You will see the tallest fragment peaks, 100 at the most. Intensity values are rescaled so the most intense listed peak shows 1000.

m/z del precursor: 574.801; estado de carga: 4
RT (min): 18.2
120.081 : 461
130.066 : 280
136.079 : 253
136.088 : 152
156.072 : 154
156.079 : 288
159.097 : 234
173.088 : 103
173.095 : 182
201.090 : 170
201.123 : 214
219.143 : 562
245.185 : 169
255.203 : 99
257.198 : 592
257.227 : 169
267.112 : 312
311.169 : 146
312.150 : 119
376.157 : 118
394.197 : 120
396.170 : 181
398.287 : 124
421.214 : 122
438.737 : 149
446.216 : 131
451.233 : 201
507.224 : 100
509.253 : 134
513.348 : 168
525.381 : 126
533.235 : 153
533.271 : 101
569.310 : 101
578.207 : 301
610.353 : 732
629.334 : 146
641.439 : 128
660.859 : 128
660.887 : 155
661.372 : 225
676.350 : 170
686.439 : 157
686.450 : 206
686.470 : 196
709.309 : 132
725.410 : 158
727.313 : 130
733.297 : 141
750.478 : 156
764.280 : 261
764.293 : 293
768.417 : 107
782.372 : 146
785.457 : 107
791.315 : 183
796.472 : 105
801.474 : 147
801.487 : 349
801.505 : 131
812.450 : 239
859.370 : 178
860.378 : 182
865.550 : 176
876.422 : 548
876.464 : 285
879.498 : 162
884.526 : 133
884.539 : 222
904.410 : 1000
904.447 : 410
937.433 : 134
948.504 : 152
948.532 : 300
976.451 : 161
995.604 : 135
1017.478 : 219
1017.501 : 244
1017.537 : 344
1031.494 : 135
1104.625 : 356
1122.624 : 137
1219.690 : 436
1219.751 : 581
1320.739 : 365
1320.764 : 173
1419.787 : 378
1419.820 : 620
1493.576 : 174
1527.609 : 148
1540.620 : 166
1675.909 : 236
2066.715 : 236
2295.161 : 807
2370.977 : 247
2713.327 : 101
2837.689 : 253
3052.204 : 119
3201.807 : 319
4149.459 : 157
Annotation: 513.35 = y(4)+, 641.44 = y(5)+ +K, 865.55 = y(7)+ +SH, 1122.62 = y(9)+ +QE, 1219.69 = y(10)+ +P, 610.35 = y(10)++, 1320.74 = y(11)+ +T, 1419.82 = y(12)+ +V, 376.16 = b(3)+ +M(ox)DL, 578.21 = b(5)+ +SD, 764.29 = b(6)+ +W, 976.45 = b(8)+ +LV, 1104.63 = y(9)-H2O+, 859.37 = b(7)-H2O+, 860.38 = b(7)-H2O+ M+1
Peptide candidates:
1. M(ox)DLSDWLVTPQESHKLRKP	secure, 99%
PTMs: oxidation on M1 | Theoretical neutral mass: 2295.1682 Da | Share of listed intensity explained: 19% | Backbone bonds with an ion: 10 of 18 | Protein's organism: Homo sapiens | Measured neutral mass: 2295.175 Da | Order taken from the database: M1-L3, S4-D5, Q11-E12, S13-H14, L16-P19

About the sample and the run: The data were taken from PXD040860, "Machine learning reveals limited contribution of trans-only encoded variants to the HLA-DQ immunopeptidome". Organism: Homo sapiens. Experimental condition: run type: fraction series; strain: IHW09090; material: HLA-homozygous B lymphoblastoid cells; medium: RPMI with 15% fetal bovine serum and sodium pyruvate; extract: HLA-DQ-bound peptides (SPVL3 antibody affinity eluate); fraction: RP-HPLC fraction 23. No protease was used to prepare these peptides. Instrument: TripleTOF 5600.